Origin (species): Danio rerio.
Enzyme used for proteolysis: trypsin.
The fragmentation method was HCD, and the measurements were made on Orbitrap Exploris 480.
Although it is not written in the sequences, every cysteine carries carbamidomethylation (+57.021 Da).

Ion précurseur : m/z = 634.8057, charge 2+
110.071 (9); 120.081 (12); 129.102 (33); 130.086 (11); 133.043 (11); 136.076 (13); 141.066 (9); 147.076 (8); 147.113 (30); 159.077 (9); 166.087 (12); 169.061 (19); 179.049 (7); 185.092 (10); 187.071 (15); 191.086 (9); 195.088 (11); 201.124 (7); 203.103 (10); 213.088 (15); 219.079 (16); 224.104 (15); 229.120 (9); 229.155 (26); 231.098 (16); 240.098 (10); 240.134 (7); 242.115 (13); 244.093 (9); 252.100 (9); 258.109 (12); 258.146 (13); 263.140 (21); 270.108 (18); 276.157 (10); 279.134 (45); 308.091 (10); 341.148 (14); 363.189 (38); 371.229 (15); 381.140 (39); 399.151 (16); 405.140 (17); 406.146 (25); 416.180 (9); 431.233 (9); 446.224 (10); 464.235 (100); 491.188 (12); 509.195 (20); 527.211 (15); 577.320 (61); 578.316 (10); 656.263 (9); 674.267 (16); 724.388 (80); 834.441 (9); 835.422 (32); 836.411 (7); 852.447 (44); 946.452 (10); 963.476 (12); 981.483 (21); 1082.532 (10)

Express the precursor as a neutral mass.
Using (m/z − 1.00728) × 2, the mass is 1267.597 Da.

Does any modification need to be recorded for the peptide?
None.

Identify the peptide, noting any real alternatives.
EGTEQFITSEK (prob. 0.99)

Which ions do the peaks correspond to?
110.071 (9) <none>; 120.081 (12) <imm. F>; 129.102 (33) <y1-H2O+>; 130.086 (11) <y1-NH3+>; 133.043 (11) <none>; 136.076 (13) <none>; 141.066 (9) <none>; 147.076 (8) <none>; 147.113 (30) <y1+>; 159.077 (9) <a2+>; 166.087 (12) <none>; 169.061 (19) <b2-H2O+>; 179.049 (7) <none>; 185.092 (10) <none>; 187.071 (15) <b2+>; 191.086 (9) <none>; 195.088 (11) <none>; 201.124 (7) <none>; 203.103 (10) <internal TE-CO>; 213.088 (15) <internal TE-H2O>; 219.079 (16) <none>; 224.104 (15) <none>; 229.120 (9) <none>; 229.155 (26) <none>; 231.098 (16) <internal TE>; 240.098 (10) <internal EQ-H2O>; 240.134 (7) <none>; 242.115 (13) <none>; 244.093 (9) <none>; 252.100 (9) <none>; 258.109 (12) <internal EQ>; 258.146 (13) <y2-H2O+>; 263.140 (21) <none>; 270.108 (18) <b3-H2O+>; 276.157 (10) <y2+>; 279.134 (45) <none>; 308.091 (10) <none>; 341.148 (14) <none>; 363.189 (38) <y3+>; 371.229 (15) <none>; 381.140 (39) <none>; 399.151 (16) <b4-H2O+>; 405.140 (17) <none>; 406.146 (25) <none>; 416.180 (9) <internal GTEQ>; 431.233 (9) <none>; 446.224 (10) <y4-H2O+>; 464.235 (100) <y4+>; 491.188 (12) <none>; 509.195 (20) <none>; 527.211 (15) <b5-H2O+>; 577.320 (61) <y5+>; 578.316 (10) <none>; 656.263 (9) <none>; 674.267 (16) <none>; 724.388 (80) <y6+>; 834.441 (9) <y7-H2O+>; 835.422 (32) <y7-NH3+>; 836.411 (7) <none>; 852.447 (44) <y7+>; 946.452 (10) <none>; 963.476 (12) <y8-H2O+>; 981.483 (21) <y8+>; 1082.532 (10) <y9+>

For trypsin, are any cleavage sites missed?
Count: 0.